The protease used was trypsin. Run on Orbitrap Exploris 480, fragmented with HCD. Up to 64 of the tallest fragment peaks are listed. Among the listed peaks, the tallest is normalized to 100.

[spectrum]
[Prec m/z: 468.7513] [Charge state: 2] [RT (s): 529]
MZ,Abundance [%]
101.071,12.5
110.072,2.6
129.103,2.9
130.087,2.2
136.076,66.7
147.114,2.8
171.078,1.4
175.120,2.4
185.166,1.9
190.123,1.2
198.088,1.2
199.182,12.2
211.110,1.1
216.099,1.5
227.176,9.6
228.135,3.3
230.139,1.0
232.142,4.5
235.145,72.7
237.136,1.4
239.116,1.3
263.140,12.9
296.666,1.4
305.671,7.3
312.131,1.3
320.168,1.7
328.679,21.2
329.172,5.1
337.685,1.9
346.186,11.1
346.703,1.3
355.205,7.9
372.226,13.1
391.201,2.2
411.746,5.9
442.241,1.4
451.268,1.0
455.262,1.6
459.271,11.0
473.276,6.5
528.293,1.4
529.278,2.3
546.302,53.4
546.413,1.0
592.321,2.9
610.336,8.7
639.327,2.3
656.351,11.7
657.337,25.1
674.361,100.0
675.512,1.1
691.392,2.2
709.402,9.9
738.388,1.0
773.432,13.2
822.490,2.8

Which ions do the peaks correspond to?
101.071: immonium Q | 136.076: immonium Y | 175.120: y1 | 198.088: int. QS-H2O | 216.099: int. QS | 228.135: int. VQ | 230.139: y4^2 | 232.142: y2 | 235.145: a2 | 263.140: b2 | 328.679: y6-H2O^2 | 329.172: y6-NH3^2 | 337.685: y6^2 | 346.186: y3 | 391.201: b3 | 442.241: y4-NH3 | 459.271: y4 | 528.293: y5-H2O | 529.278: y5-NH3 | 546.302: y5 | 656.351: y6-H2O | 657.337: y6-NH3 | 674.361: y6 | 773.432: y7

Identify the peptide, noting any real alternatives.
YVQSLNGR
Certainty: near certain, 99%
Other candidates: none close
Another precursor seems to contribute: ILVHTPGAK/2 at m/z 468.29, with 147.114: y1 | 227.176: b2 | 372.226: y4 | 473.276: y5 | 610.336: y6 | 709.402: y7 | 822.490: y8